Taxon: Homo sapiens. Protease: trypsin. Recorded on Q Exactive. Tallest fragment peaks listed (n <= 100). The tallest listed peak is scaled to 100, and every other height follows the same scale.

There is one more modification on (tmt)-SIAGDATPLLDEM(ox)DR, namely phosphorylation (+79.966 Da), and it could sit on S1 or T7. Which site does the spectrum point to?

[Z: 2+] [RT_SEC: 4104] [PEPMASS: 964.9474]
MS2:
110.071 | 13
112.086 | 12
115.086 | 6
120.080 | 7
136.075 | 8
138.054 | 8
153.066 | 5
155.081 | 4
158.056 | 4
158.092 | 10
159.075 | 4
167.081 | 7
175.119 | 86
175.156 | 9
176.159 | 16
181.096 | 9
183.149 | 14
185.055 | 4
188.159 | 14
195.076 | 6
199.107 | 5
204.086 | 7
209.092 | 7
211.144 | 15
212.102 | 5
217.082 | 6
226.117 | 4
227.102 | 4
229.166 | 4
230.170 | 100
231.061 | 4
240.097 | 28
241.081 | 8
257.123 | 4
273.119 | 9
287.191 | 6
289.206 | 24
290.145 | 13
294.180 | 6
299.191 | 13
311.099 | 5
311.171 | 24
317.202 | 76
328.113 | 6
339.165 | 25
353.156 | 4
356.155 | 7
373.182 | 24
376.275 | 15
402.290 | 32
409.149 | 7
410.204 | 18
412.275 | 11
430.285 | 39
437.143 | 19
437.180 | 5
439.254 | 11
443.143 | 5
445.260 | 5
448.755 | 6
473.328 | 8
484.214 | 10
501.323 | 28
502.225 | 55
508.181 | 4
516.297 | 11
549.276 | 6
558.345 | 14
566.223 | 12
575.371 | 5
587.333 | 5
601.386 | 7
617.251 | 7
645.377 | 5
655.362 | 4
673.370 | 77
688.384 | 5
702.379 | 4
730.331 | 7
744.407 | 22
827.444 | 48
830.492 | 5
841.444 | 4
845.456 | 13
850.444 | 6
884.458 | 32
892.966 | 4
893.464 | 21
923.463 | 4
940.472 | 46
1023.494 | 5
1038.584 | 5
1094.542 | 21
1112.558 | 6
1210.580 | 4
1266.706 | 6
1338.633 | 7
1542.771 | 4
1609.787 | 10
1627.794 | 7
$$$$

(tmt)-SIAGDAT(ph)PLLDEM(ox)DR, modified at T7. Putting the modification on T7 matches b1 at 317.202, b2 at 430.285 and b5 at 673.370; putting it on S1 does not.

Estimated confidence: 0.99
Annotated peaks:
ion	m/z
whole tag	230.170
y1	175.119
b5	673.370
b1	317.202
y4-CH4SO	502.225
b7-H3PO4	827.444
y8-CH4SO	940.472
b2	430.285
a2	402.290
b3	501.323
a1	289.206
y3-CH4SO	373.182
b6	744.407
b4	558.345
y2	290.145
y4	566.223
imm. R-NH3	112.086
b2-H2O	412.275
int(PLLD)	439.254
y1-NH3	158.092
y2-NH3	273.119
a3	473.328
y5-CH4SO	617.251
y6-CH4SO	730.331
a5	645.377
y3	437.180
b5-H2O	655.362